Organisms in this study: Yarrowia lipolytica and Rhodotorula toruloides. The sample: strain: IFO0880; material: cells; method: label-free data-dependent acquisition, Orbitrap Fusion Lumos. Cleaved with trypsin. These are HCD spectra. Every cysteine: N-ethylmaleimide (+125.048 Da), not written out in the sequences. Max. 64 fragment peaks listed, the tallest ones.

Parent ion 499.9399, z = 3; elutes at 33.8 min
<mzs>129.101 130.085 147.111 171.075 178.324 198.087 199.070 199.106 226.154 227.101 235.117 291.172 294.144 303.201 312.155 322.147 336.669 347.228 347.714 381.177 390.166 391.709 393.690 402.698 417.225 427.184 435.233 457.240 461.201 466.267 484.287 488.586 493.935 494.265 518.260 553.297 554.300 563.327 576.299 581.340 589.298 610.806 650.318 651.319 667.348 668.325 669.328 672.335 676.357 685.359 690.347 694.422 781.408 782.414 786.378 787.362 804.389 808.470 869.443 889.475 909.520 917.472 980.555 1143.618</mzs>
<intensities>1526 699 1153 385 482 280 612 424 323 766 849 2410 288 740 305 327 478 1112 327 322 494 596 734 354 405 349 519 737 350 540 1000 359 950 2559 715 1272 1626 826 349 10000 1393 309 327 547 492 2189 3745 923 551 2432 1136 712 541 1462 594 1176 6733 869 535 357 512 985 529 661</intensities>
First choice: KPEYATNLPHSLK (almost certain)
PTMs: none
Elemental formula: C68H108N18O20
Error: -0.6 ppm
Share of listed intensity explained: 73%
Residues whose order the peaks leave open: S11-L12
Peak identities:
- 147.111: y1+
- 347.228: y3+
- 484.287: y4+
- 581.340: y5+
- 291.172: y5++
- 694.422: y6+
- 347.714: y6++
- 808.470: y7+
- 909.520: y8+
- 980.555: y9+
- 1143.618: y10+
- 685.359: y12++
- 457.240: y12+++
- 226.154: b2+
- 518.260: b4+
- 589.298: b5+
- 690.347: b6+
- 804.389: b7+
- 402.698: b7++
- 917.472: b8+
- 576.299: b10++
- 676.357: b12++
- 129.101: y1-H2O+
- 130.085: y1-NH3+
- 563.327: y5-H2O+
- 672.335: b6-H2O+
- 336.669: b6-H2O++
- 786.378: b7-H2O+
- 787.362: b7-NH3+
- 393.690: b7-H2O++
- 610.806: b11-H2O++
- 667.348: b12-H2O++
- 889.475: a8+
- 493.935: precursor-H2O+++
- 494.265: precursor-NH3+++
- 199.106: internal-PE-CO
- 227.101: internal-PE
- 235.117: internal-PH
- 390.166: internal-PEY
- 435.233: internal-LPHS
- 461.201: internal-PEYA
Probably co-isolated: ESLDSYGVK [z=2] - y3+ 303.201, y4+ 466.267, y5+ 553.297, y6+ 668.325, y7+ 781.408